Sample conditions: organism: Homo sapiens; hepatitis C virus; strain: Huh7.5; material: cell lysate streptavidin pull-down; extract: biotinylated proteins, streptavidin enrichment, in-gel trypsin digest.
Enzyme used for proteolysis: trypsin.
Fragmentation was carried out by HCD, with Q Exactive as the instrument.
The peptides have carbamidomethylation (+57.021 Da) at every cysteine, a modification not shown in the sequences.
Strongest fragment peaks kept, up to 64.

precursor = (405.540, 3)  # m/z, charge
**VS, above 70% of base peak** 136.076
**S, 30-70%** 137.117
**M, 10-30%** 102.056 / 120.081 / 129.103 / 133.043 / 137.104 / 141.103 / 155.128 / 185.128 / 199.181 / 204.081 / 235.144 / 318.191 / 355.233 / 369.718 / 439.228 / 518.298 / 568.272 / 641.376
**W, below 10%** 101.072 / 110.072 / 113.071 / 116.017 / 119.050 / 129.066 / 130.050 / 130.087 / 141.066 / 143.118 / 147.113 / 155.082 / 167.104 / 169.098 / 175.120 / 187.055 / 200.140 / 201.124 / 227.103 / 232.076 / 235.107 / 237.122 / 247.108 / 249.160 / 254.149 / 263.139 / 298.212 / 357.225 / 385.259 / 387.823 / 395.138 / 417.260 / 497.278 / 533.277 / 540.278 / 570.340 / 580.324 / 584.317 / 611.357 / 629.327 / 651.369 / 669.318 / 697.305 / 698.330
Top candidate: SR(+10)ANEEYGLR(+10)
Match probability: 99%
Elemental formula: C37[13C]12H79N9[15N]8O18
Theoretical neutral mass: 1213.5954 Da
Intensity explained: 37%
Bond coverage: 7 of 9
Protein match: Tight junction protein 2 (TJP2, Q9UDY2)
Measured neutral mass: 1213.598 Da
Residues whose order the peaks leave open: S1-R2, A3-N4
Interpreted peaks: 102.056 [imm. E]; 136.076 [imm. Y]; 185.128 [y1]; 237.122 [b2-NH3]; 254.149 [b2]; 298.212 [y2]; 355.233 [y3]; 439.228 [b4]; 518.298 [y4]; 540.278 [a5]; 568.272 [b5]; 629.327 [y5-H2O]